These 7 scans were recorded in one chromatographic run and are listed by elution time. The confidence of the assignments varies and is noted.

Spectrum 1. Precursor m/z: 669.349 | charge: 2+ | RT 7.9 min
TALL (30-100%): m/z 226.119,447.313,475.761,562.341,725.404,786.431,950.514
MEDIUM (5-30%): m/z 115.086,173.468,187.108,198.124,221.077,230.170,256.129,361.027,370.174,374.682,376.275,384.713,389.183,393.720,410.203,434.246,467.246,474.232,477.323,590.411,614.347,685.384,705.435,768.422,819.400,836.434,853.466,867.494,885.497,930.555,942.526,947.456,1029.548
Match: VSSNPQYDAK(tmt) - 0.99
Bonds covered: 7 of 9
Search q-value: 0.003
Taxon: Chlamydomonas reinhardtii
Ions assigned:
  376.275 y1
  447.313 y2
  562.341 y3
  725.404 y4
  853.466 y5
  950.514 y6
  475.761 y6^2
  187.108 b2
  836.434 y5-17
  467.246 y6-17^2
  256.129 b3-18
  370.174 b4-18
  198.124 internal-PQ-28
  226.119 internal-PQ
  389.183 internal-PQY
  230.170 whole tag

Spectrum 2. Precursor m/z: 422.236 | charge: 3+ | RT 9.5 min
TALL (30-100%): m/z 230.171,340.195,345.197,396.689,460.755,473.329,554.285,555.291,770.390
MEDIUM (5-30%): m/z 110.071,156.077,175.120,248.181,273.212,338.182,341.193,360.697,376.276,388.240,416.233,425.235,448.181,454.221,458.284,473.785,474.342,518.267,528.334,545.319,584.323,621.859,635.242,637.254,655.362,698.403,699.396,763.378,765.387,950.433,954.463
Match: (tmt)-DAPAADPK(tmt) with a sodium ion in place of a proton (+21.982 Da) (unlocalised) - 0.90
Ions assigned:
  376.276 y1
  473.329 y2
  341.193 y4^2
  425.235 y6^2
  460.755 y7^2
  345.197 b1
  416.233 b2
  584.323 b4
  655.362 b5
  388.240 a2
  230.171 whole tag

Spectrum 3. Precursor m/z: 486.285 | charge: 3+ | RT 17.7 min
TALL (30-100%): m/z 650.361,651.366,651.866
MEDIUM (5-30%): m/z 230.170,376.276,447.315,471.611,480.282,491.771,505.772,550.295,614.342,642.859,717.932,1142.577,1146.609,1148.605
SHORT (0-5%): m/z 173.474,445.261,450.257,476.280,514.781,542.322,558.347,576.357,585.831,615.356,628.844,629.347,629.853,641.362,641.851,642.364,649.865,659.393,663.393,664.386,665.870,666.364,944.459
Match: no peptide assigned

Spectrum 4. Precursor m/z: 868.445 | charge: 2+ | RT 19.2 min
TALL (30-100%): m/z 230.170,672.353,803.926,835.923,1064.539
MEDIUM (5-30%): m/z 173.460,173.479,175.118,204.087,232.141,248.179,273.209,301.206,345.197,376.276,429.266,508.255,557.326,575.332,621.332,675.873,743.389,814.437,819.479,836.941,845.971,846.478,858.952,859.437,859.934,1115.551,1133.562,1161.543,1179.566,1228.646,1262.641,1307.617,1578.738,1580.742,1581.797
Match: (tmt)-AQQN(deam)AATAEIFEGR - 0.99
Bonds covered: 10 of 13
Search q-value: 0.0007
Ions assigned:
  175.118 y1
  232.141 y2
  508.255 y4
  621.332 y5
  1064.539 y10
  1179.566 y11
  1307.617 y12
  301.206 b1
  429.266 b2
  557.326 b3
  672.353 b4
  743.389 b5
  814.437 b6
  1115.551 b9
  1228.646 b10
  1161.543 y11-18
  273.209 a1
  859.437 p-18^2
  859.934 p-17^2
  230.170 whole tag

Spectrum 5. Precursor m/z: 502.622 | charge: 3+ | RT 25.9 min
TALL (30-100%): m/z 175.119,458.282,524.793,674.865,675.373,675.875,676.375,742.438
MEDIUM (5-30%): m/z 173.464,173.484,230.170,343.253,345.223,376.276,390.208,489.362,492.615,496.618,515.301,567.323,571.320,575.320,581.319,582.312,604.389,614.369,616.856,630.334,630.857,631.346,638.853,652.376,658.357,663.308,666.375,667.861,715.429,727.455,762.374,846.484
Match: no confident match

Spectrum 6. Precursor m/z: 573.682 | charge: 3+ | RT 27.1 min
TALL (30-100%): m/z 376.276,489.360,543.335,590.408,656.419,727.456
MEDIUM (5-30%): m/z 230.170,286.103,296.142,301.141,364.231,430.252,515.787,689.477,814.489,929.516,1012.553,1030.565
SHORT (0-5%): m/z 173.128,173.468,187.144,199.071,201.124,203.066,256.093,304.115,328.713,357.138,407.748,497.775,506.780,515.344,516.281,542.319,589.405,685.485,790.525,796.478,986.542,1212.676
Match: (tmt)-EALLASDTVTLK(tmt) - 0.99
Bonds covered: 10 of 11
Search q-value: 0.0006
Ions assigned:
  376.276 y1
  489.360 y2
  590.408 y3
  689.477 y4
  790.525 y5
  430.252 b2
  543.335 b3
  656.419 b4
  727.456 b5
  814.489 b6
  929.516 b7
  1030.565 b8
  796.478 b6-18
  1012.553 b8-18
  1212.676 b10-18
  515.344 a3
  173.128 internal-TV-28
  201.124 internal-TV
  203.066 internal-SD
  286.103 internal-SDT-18
  304.115 internal-SDT
  230.170 whole tag

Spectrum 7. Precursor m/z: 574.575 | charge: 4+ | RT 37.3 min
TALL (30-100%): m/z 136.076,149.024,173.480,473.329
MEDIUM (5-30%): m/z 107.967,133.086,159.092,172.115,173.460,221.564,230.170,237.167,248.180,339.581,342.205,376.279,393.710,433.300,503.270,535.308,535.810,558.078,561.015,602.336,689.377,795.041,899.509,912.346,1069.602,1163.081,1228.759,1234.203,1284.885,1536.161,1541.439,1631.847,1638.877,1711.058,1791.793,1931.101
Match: (tmt)-N(deam)SAVSPLVAWIYYQPK(tmt) - 0.90
Bonds covered: 7 of 15
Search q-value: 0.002
Taxon: Chlamydomonas reinhardtii
Ions assigned:
  376.279 y1
  473.329 y2
  237.167 y2^2
  503.270 b3
  602.336 b4
  689.377 b5
  899.509 b7
  1069.602 b9
  136.076 Y immonium
  159.092 W immonium
  230.170 whole tag

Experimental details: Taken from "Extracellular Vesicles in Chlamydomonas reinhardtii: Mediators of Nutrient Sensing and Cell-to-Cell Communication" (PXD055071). The material is from Chlamydomonas reinhardtii. The sample: material: extracellular vesicles from culture medium. The enzyme used for digestion was trypsin. The spectra come from Orbitrap Fusion, and fragmentation was by HCD.